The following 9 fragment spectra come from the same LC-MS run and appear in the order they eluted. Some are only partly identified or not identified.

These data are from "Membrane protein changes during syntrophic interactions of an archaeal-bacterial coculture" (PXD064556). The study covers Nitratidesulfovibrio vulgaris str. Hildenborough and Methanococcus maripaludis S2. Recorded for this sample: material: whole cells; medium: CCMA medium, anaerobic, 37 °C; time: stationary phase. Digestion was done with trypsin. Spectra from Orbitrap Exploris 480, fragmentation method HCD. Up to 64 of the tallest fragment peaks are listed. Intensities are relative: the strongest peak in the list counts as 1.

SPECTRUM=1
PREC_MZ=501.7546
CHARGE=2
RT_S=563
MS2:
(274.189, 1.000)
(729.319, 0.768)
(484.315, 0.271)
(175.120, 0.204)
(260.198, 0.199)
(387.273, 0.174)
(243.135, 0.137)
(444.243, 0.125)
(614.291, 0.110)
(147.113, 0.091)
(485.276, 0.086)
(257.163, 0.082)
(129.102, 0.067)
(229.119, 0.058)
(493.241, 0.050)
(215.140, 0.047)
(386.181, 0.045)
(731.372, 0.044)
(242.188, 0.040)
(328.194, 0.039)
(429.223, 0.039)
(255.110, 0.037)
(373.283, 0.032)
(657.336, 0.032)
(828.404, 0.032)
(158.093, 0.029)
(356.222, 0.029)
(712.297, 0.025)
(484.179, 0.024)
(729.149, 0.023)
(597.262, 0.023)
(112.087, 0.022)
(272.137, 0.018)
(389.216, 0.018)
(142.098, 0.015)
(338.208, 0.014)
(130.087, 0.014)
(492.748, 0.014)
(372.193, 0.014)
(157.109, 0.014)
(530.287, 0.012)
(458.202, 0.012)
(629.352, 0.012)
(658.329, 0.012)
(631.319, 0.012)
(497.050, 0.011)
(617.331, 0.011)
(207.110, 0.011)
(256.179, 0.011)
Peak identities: 175.12 -> y1 +R, 274.19 -> y2 +V, 389.22 -> y3 +D, 617.33 -> y5 +DI, 731.37 -> y6 +N, 444.24 -> y7 2+ +R, 272.14 -> b2 +DR, 386.18 -> b3 +N, 614.29 -> b5 +DI, 729.32 -> b6 +D, 157.11 -> y1-H2O, 158.09 -> y1-NH3, 256.18 -> y2-H2O, 257.16 -> y2-NH3, 372.19 -> y3-NH3, 485.28 -> y4-NH3, 255.11 -> b2-NH3, 484.18 -> b4-NH3, 597.26 -> b5-NH3, 712.30 -> b6-NH3, 492.75 -> parent-H2O 2+, 493.24 -> parent-NH3 2+, 229.12 -> int DI, 112.09 -> imm. R-NH3
Leading candidate: DRNDIDVR
Conf.: confident
Bond coverage: 6 of 7; Measured neutral mass: 1001.495 Da

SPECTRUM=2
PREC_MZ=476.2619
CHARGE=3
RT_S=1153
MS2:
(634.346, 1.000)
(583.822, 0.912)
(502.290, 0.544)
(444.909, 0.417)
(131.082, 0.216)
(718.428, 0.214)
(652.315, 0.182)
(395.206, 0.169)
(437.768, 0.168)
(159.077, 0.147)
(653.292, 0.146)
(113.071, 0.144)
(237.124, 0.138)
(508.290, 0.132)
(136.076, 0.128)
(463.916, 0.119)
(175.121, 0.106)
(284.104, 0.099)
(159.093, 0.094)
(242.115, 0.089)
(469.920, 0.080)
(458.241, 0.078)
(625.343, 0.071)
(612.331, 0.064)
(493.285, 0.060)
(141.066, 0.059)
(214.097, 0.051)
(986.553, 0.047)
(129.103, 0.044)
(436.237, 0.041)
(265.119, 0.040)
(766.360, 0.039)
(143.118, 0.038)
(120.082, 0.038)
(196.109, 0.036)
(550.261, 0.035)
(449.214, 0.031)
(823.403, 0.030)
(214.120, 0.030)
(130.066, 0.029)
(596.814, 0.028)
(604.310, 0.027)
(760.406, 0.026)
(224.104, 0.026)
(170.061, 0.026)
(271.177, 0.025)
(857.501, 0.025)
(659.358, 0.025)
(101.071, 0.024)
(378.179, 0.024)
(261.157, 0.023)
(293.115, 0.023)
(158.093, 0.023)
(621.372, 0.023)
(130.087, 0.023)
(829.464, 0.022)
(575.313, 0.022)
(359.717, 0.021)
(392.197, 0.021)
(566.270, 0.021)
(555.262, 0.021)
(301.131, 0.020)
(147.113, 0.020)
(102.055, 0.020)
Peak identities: 175.12 -> y1 +R, 395.21 -> y3 +GY, 508.29 -> y4 +I, 621.37 -> y5 +I, 718.43 -> y6 +P, 359.72 -> y6 2+, 437.77 -> y7 2+ +R, 502.29 -> y8 2+ +E, 583.82 -> y9 2+ +Y, 634.35 -> y10 2+ +T, 159.08 -> b2 +GT, 158.09 -> y1-NH3, 378.18 -> y3-NH3, 857.50 -> y7-NH3, 986.55 -> y8-NH3, 493.29 -> y8-H2O 2+, 575.31 -> y9-NH3 2+, 625.34 -> y10-H2O 2+, 141.07 -> b2-H2O, 242.12 -> b3-H2O, 131.08 -> a2, 469.92 -> parent-H2O 3+, 237.12 -> int TY-CO, 265.12 -> int TY, 293.12 -> int YE, 449.21 -> int YER, 550.26 -> int TYER, 102.06 -> imm. E, 136.08 -> imm. Y
Leading candidate: GTTYERPIIGYR isolated at M+1
Conf.: confident
Bond coverage: 9 of 11; Measured neutral mass: 1425.764 Da (M+1 peak)

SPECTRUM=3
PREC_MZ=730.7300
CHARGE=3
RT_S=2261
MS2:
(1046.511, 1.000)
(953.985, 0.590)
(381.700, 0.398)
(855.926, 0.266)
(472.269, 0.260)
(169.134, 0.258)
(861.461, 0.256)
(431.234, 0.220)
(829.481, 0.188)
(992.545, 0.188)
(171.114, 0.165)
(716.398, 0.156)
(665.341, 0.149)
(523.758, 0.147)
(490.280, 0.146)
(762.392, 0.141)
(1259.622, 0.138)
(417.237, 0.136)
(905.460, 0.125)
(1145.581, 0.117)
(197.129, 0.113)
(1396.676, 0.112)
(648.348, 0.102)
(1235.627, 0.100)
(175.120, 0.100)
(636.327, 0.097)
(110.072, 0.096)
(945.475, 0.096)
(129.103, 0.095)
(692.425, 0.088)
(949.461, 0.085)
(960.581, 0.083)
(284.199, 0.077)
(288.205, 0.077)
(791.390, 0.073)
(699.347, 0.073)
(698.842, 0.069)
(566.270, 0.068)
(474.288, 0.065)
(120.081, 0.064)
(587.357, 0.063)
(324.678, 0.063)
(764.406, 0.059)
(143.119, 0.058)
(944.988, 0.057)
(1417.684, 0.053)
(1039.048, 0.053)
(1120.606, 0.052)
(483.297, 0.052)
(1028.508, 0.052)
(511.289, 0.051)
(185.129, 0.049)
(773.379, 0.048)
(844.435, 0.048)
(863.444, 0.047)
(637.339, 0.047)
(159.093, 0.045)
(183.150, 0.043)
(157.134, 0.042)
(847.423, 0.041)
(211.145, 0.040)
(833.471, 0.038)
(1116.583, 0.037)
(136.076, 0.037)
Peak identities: 175.12 -> y1 +R, 288.21 -> y2 +L, 490.28 -> y3 +W(ox), 791.39 -> y5 +WD, 949.46 -> y7 +SA, 1046.51 -> y8 +P, 523.76 -> y8 2+, 1145.58 -> y9 +V, 1259.62 -> y10 +N, 1396.68 -> y11 +H, 698.84 -> y11 2+, 855.93 -> y15 2+, 905.46 -> y16 2+ +V, 953.99 -> y17 2+ +P, 636.33 -> y17 3+, 1039.05 -> y19 2+ +GL, 171.11 -> b2 +LG, 284.20 -> b3 +L, 472.27 -> y3-H2O, 773.38 -> y5-H2O, 1028.51 -> y8-H2O, 944.99 -> y17-H2O 2+, 945.48 -> y17-NH3 2+, 143.12 -> a2, 169.13 -> int PV-CO, 183.15 -> int LP-CO, 197.13 -> int PV, 211.15 -> int LP, 511.29 -> int PVGSGI, 110.07 -> imm. H, 159.09 -> imm. W, 699.35 -> y11 2+ isotope
Leading candidate: LGLPVGSGIHNVPSAWDW(ox)LR
Conf.: tentative
Alternative assignments: LGLPVGSGIHNVPSAW(ox)DWLR [doubtful]
Same sequence; the site is what is uncertain.
Measured neutral mass: 2189.168 Da

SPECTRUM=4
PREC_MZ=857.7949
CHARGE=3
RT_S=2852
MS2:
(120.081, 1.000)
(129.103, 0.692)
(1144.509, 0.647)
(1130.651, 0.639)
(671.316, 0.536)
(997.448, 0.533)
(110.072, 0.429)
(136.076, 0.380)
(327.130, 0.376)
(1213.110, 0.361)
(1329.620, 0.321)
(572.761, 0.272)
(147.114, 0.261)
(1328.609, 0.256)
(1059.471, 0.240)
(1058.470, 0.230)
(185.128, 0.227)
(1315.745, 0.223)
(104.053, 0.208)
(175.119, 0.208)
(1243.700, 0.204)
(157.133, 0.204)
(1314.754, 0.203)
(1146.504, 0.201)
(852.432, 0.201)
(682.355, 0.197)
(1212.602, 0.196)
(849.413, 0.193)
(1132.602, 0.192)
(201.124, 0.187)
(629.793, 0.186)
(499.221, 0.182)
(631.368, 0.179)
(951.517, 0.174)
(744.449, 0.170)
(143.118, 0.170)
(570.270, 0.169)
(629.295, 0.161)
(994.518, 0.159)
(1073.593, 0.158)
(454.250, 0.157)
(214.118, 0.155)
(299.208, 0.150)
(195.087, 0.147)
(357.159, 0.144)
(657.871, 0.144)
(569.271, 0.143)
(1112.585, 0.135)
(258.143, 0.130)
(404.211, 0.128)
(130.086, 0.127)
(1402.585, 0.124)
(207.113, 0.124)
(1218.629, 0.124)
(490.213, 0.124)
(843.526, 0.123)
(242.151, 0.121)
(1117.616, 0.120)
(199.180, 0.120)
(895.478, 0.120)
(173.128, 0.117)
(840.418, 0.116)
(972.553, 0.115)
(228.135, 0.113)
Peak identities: none made
Leading candidate: no confident match
Measured neutral mass: 2570.363 Da

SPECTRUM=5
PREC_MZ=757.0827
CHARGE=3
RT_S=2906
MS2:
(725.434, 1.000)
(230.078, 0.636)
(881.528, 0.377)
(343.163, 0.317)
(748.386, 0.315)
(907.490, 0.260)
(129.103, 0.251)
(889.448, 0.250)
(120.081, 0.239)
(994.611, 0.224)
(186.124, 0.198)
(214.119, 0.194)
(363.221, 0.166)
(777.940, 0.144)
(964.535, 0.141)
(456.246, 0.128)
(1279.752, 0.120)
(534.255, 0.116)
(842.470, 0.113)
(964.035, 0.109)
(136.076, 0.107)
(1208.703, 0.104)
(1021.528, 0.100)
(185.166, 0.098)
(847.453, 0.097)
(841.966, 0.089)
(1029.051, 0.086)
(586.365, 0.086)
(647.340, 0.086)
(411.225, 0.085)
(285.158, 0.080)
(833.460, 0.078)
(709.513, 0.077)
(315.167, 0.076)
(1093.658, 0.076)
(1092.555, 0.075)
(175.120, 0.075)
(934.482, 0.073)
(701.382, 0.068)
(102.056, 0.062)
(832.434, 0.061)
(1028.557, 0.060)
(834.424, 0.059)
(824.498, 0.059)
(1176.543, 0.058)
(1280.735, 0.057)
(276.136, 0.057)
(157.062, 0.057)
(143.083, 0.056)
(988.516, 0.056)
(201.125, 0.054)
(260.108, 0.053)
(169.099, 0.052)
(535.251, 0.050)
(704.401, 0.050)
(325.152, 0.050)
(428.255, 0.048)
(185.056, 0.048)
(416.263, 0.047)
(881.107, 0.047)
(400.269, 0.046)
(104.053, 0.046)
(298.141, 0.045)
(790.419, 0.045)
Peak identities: 400.27 -> y3 +RPK, 725.43 -> y6 +PVE, 363.22 -> y6 2+, 824.50 -> y7 +V, 881.53 -> y8 +G, 994.61 -> y9 +L, 1208.70 -> y11 +DV, 1279.75 -> y12 +A, 704.40 -> y13 2+ +Q, 777.94 -> y14 2+ +F, 841.97 -> y15 2+ +Q, 907.49 -> y16 2+ +M, 964.04 -> y17 2+ +L, 230.08 -> b2 +N(deam)N, 343.16 -> b3 +L, 456.25 -> b4 +L, 1176.54 -> b10, 129.10 -> y1-H2O, 833.46 -> y15-NH3 2+, 325.15 -> b3-H2O, 315.17 -> a3, 428.26 -> a4, 260.11 -> int MQ, 276.14 -> int QF, 102.06 -> imm. E, 104.05 -> imm. M, 120.08 -> imm. F, 842.47 -> y15 2+ isotope, 964.54 -> y17 2+ isotope
Leading candidate: N(deam)NLLMQFQADVLGVPVERPK
Conf.: tentative
Alternative assignments: NN(deam)LLMQFQADVLGVPVERPK [tentative]
Same sequence; the site is what is uncertain.
Measured neutral mass: 2268.226 Da

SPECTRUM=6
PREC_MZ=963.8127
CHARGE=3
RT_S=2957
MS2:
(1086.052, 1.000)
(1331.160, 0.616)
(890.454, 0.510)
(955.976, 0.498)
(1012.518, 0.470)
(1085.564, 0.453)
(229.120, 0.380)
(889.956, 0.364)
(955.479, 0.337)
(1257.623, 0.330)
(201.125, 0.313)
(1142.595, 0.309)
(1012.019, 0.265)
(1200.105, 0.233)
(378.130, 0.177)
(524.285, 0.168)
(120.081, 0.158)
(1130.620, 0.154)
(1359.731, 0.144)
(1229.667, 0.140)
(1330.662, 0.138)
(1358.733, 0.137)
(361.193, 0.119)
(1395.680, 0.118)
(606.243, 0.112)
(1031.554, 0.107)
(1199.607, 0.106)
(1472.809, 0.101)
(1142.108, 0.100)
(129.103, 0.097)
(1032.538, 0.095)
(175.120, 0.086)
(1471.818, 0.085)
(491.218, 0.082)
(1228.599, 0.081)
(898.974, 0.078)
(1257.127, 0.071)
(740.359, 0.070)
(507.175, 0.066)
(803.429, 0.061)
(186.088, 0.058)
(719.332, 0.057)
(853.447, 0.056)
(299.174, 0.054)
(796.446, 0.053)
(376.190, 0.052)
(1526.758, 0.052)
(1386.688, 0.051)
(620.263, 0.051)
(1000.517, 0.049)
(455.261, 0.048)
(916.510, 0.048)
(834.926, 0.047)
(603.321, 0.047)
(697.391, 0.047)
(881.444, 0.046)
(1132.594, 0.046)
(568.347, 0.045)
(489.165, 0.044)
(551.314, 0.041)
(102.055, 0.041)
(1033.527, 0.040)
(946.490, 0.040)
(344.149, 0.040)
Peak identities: 175.12 -> y1 +R, 524.29 -> y4 +TTF, 740.36 -> y6 +TD, 853.45 -> y7 +I, 1000.52 -> y8 +F, 1228.60 -> y10 +PM, 889.96 -> y15 2+, 955.48 -> y16 2+ +M, 1012.02 -> y17 2+ +L, 1085.56 -> y18 2+ +F, 1142.11 -> y19 2+ +I, 1199.61 -> y20 2+ +D, 1257.13 -> y21 2+ +D, 1330.66 -> y22 2+ +F, 229.12 -> b2 +VE, 376.19 -> b3 +F, 491.22 -> b4 +D, 606.24 -> b5 +D, 719.33 -> b6 +I, 881.44 -> y15-NH3 2+, 1386.69 -> y23-NH3 2+, 201.13 -> a2, 344.15 -> int DDI, 378.13 -> int FDD, 507.18 -> int EFDD, 102.06 -> imm. E, 120.08 -> imm. F, 890.45 -> y15 2+ isotope, 955.98 -> y16 2+ isotope, 1012.52 -> y17 2+ isotope, 1200.11 -> y20 2+ isotope, 1257.62 -> y21 2+ isotope, 1331.16 -> y22 2+ isotope
Leading candidate: VEFDDIFLMPRPAEPMFITDTTFR isolated at M+1
Conf.: confident
Bond coverage: 14 of 23; Measured neutral mass: 2888.416 Da (M+1 peak)

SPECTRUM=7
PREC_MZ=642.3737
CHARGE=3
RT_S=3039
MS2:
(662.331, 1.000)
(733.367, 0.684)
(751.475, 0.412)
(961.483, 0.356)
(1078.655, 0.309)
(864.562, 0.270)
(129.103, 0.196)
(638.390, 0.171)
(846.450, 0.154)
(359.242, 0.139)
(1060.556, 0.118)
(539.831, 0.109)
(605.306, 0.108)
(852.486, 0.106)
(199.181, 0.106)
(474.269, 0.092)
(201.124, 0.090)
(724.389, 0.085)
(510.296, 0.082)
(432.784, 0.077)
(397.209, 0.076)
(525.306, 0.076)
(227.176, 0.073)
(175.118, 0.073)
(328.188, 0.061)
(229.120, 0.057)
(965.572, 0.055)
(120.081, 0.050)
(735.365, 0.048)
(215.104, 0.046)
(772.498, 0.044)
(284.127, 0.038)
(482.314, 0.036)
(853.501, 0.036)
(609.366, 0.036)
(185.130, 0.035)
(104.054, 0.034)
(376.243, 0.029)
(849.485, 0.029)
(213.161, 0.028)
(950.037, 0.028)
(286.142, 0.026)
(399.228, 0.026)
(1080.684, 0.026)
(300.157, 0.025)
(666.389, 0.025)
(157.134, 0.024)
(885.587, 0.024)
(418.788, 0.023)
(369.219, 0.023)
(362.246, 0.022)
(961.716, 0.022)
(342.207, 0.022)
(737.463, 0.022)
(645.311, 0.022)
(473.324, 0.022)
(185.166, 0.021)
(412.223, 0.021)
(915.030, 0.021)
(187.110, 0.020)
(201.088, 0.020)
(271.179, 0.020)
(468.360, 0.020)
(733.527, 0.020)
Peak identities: 175.12 -> y1 +R, 359.24 -> y3 +AL, 474.27 -> y4 +D, 605.31 -> y5 +M, 662.33 -> y6 +G, 733.37 -> y7 +A, 846.45 -> y8 +L, 961.48 -> y9 +D, 1060.56 -> y10 +V, 227.18 -> b2 +LL, 638.39 -> b6, 751.48 -> b7 +I, 376.24 -> b7 2+, 864.56 -> b8 +L, 432.78 -> b8 2+, 482.31 -> b9 2+ +V, 1078.66 -> b10 +D, 539.83 -> b10 2+, 271.18 -> y2-NH3, 645.31 -> y6-NH3, 199.18 -> a2, 157.13 -> int LA-CO, 185.13 -> int LA, 185.17 -> int LV-CO, 187.11 -> int VD-CO, 201.12 -> int DI-CO, 213.16 -> int LV, 215.10 -> int VD, 229.12 -> int DI, 284.13 -> int PAD, 300.16 -> int ADI, 328.19 -> int LVD, 397.21 -> int PADI, 399.23 -> int VDLA, 412.22 -> int KPAD, 510.30 -> int PADIL, 609.37 -> int PADILV, 104.05 -> imm. M
Leading candidate: LLKPADILVDLAGMDALR isolated at M+1
Conf.: confident
Bond coverage: 12 of 17; Measured neutral mass: 1924.099 Da (M+1 peak)

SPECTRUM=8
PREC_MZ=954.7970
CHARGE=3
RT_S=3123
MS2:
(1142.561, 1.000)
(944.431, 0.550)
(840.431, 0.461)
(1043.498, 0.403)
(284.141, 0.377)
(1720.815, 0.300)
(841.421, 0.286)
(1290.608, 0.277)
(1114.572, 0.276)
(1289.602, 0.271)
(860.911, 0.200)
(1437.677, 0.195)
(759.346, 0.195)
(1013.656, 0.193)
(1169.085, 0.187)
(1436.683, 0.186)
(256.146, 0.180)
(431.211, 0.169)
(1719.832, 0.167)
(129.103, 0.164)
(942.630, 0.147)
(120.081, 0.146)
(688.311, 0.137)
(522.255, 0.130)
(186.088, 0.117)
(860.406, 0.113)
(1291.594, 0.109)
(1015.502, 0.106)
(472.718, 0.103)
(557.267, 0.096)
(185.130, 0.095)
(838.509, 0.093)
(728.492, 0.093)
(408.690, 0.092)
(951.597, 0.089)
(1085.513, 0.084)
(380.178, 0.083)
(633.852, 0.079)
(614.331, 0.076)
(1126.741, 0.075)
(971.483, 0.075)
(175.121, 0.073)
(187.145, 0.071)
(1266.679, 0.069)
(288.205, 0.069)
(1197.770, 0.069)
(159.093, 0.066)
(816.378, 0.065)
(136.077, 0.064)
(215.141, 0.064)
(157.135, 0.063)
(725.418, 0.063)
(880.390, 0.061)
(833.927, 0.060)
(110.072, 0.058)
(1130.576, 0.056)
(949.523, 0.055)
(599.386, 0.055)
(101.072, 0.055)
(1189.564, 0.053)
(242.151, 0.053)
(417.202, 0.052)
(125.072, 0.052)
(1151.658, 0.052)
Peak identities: 175.12 -> y1 +R, 288.21 -> y2 +L, 614.33 -> y4 +YY, 840.43 -> y6 +PE, 971.48 -> y7 +M, 1085.51 -> y8 +N, 1289.60 -> y10 +FG, 1436.68 -> y11 +F, 557.27 -> b5, 688.31 -> b6 +M, 759.35 -> b7 +A, 380.18 -> b7 2+, 816.38 -> b8 +G, 408.69 -> b8 2+, 944.43 -> b9 +Q, 472.72 -> b9 2+, 1043.50 -> b10 +V, 522.26 -> b10 2+, 1142.56 -> b11 +V, 1719.83 -> b15, 860.41 -> b15 2+, 1015.50 -> a10, 1114.57 -> a11, 186.09 -> int GQ, 256.15 -> int PW-CO, 284.14 -> int PW, 431.21 -> int PWF, 101.07 -> imm. Q, 120.08 -> imm. F, 136.08 -> imm. Y, 159.09 -> imm. W, 860.91 -> b15 2+ isotope, 1290.61 -> y10 isotope, 1437.68 -> y11 isotope
Leading candidate: RGLDDMAGQVVPWFFGNMPEYYLR isolated at M+1
Conf.: confident
Bond coverage: 16 of 23; Measured neutral mass: 2861.369 Da (M+1 peak)

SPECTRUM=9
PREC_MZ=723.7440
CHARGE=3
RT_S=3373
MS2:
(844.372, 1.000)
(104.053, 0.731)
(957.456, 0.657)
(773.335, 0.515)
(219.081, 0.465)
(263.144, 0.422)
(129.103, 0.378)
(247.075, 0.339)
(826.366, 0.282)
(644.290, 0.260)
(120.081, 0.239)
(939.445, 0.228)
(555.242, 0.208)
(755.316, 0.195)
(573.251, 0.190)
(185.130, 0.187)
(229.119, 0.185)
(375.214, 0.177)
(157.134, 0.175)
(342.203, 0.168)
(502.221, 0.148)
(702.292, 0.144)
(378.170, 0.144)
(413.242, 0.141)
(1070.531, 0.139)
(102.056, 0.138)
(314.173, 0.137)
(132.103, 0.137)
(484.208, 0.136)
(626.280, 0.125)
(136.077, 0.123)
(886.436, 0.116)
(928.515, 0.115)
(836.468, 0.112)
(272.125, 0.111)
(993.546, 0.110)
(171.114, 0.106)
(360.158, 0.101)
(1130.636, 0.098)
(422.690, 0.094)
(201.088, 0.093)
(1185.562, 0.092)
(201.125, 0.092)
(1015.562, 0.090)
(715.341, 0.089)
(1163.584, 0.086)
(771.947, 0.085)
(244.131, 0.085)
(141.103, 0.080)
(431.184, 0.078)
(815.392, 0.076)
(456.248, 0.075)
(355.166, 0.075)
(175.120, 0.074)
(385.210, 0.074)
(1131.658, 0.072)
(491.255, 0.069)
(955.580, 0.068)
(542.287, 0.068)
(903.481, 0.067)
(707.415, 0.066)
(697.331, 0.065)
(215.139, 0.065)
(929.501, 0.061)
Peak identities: 1130.64 -> y11, 707.42 -> y14 2+ +IAV, 771.95 -> y15 2+ +E, 836.47 -> y16 2+ +E, 928.52 -> y18 2+ +AL, 185.13 -> b2 +LA, 314.17 -> b3 +E, 385.21 -> b4 +A, 129.10 -> y1-H2O, 201.13 -> y2-NH3, 157.13 -> a2, 102.06 -> imm. E
Leading candidate: LAEALEEIAVDVAKEAVSLAK
Conf.: leaning
Measured neutral mass: 2168.210 Da